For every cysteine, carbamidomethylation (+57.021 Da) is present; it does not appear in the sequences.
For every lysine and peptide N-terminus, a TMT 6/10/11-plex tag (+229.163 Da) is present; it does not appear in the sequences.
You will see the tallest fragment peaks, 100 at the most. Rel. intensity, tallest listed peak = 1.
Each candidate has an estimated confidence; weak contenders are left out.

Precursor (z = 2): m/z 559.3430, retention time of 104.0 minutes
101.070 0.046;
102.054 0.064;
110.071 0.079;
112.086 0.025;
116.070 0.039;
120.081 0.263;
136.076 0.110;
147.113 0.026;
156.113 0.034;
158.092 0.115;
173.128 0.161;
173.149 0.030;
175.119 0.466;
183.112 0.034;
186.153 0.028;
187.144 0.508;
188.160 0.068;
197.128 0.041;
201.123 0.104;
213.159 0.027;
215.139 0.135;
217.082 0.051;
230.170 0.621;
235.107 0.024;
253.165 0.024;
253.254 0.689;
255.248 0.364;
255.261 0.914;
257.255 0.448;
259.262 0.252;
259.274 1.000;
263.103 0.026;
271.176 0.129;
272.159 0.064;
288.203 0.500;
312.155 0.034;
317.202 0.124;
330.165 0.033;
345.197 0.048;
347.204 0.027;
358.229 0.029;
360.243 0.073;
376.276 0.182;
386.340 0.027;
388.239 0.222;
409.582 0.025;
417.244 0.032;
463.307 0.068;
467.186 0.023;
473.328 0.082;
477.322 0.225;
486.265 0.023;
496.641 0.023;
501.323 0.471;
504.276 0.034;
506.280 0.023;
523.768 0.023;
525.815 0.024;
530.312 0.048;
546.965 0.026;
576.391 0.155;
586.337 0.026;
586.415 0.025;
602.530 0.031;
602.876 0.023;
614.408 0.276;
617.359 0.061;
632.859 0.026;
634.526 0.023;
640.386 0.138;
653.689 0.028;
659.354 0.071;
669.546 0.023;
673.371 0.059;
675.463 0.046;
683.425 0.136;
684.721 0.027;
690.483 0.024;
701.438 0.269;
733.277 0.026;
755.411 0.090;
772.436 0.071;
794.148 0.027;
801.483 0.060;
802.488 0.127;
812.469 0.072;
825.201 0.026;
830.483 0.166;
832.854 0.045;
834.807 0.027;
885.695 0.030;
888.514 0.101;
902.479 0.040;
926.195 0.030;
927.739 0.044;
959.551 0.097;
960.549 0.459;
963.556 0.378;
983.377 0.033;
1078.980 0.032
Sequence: SALLSEIR
Match confidence: 99%
Calculated monoisotopic mass: 1116.6706 Da
Explained intensity: 33%
Backbone bonds with an ion: 7 of 7
Observed mass: 1116.671 Da
Stretches of unproven order: none
Fragment matches:
- imm. E, 102.054
- imm. R-NH3, 112.086
- y1-NH3, 158.092
- y1, 175.119
- tag ion, 230.170
- y2-NH3, 271.176
- y2, 288.203
- internal LSE-H2O, 312.155
- b1, 317.202
- internal LSE, 330.165
- a2, 360.243
- b2, 388.239
- y3, 417.244
- a3, 473.328
- y4-H2O, 486.265
- b3, 501.323
- y4, 504.276
- a4, 586.415
- b4, 614.408
- y5, 617.359
- b5-H2O, 683.425
- b5, 701.438
- y7, 801.483
- a6, 802.488
- b6-H2O, 812.469
- b6, 830.483

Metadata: The sample was sourced from Mytilus galloprovincialis. Sample conditions: run type: fraction series; material: hemocytes; tmt mix: 5 control and 5 Vibrio splendidus infected pools; fraction: high pH fraction 5. The digesting enzyme was trypsin. Mass spectrometer used: LTQ Orbitrap Elite.